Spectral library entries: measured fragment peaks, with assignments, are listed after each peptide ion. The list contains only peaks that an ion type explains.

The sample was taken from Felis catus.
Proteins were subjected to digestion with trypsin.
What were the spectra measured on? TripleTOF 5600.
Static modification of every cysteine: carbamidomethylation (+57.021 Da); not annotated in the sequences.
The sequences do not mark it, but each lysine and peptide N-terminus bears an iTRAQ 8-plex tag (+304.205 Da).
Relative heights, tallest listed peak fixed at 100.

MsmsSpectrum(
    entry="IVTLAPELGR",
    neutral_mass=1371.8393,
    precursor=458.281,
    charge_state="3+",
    x=np.array([158.091, 175.119, 199.107, 215.114, 215.138, 227.103, 305.210, 328.200, 345.224, 390.295, 418.293, 474.269, 517.356, 571.321, 600.403, 618.422, 642.345, 755.438]),
    relInt=np.array([17.6, 30.6, 19.9, 9.7, 7.8, 31.9, 24.0, 9.0, 38.6, 13.6, 100.0, 23.3, 25.5, 7.9, 50.5, 14.9, 16.8, 9.3]),
    ann=["y1-NH3", "y1", "PE-CO internal", "y2-NH3", "TL internal", "PE internal", "cleaved tag", "y3-NH3", "y3", "a1", "b1", "y4", "b2", "y5", "b3-H2O", "b3", "y6", "y7"]
)
Chance of being right: 99%

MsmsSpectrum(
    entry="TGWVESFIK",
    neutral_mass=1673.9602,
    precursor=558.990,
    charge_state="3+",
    x=np.array([406.258, 445.269, 451.316, 463.280, 564.393, 621.363, 649.358, 748.425, 798.492, 877.476, 964.492]),
    relInt=np.array([16.2, 13.1, 100.0, 50.1, 41.7, 40.8, 88.7, 19.5, 7.9, 13.2, 8.2]),
    ann=["b1", "b2-H2O", "y1", "b2", "y2", "a3", "b3", "b4", "y4", "b5", "b6"]
)
Chance of being right: 99%

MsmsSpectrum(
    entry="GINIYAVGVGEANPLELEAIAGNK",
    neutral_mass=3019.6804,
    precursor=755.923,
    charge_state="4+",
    x=np.array([136.077, 183.151, 211.143, 228.135, 243.135, 340.188, 362.236, 451.311, 475.324, 565.360, 589.357, 622.384, 674.449, 693.419, 702.447, 806.501, 865.510, 936.543, 1092.641]),
    relInt=np.array([70.2, 17.5, 10.8, 9.3, 9.2, 26.3, 16.7, 25.9, 13.2, 9.4, 100.0, 40.9, 14.8, 40.5, 90.9, 8.6, 17.5, 11.8, 20.1]),
    ann=["Y immonium", "PL-CO internal", "PL internal", "IN internal", "LE internal", "PLE internal", "b1", "y1", "b2", "y2", "b3", "y3", "a4", "y4", "b4", "y5", "b5", "b6", "b8"]
)
Chance of being right: 99%

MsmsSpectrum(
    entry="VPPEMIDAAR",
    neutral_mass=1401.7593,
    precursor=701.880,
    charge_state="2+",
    x=np.array([175.120, 317.196, 376.282, 404.280, 676.350, 902.437, 982.471, 999.496]),
    relInt=np.array([10.2, 16.6, 12.0, 50.7, 5.4, 14.4, 4.0, 100.0]),
    ann=["y1", "y3", "a1", "b1", "y6", "y8", "y9-NH3", "y9"]
)
Chance of being right: 99%